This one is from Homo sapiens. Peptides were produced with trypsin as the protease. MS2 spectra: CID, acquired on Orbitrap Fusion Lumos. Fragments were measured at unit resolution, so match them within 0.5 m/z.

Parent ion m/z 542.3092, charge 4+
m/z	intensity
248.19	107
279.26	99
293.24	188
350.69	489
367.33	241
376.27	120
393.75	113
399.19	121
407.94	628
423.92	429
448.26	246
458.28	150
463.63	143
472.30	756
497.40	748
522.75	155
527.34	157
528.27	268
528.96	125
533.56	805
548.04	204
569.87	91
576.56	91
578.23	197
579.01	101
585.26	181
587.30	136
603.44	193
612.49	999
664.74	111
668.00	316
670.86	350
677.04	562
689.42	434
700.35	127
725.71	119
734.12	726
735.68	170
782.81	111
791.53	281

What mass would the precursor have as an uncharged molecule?
The calculation (m/z − 1.00728) × 4 returns 2165.208 Da.

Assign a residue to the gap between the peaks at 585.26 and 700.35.
The spacing comes out at 115.09. That corresponds to aspartate (D), residue mass 115.03.

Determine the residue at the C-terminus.
The residue is lysine (K).

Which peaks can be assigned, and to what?
- 376.27: y_1+
- 367.33: y_2++
- 423.92: y_3++
- 497.40: y_4++
- 548.04: y_5++
- 612.49: y_6++
- 677.04: y_7++
- 734.12: y_8++
- 791.53: y_9++
- 448.26: b_2+
- 585.26: b_3+
- 293.24: b_3++
- 700.35: b_4+
- 350.69: b_4++
- 407.94: b_5++
- 472.30: b_6++
- 587.30: b_8++

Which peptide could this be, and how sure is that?
[TMT6plex]-AFHDNEETFLK[TMT6plex]K[TMT6plex] (almost certain)

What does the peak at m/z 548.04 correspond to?
Peak at m/z 548.04, assigned y_5++: the last 5 residues (TFLKK), charge 2+.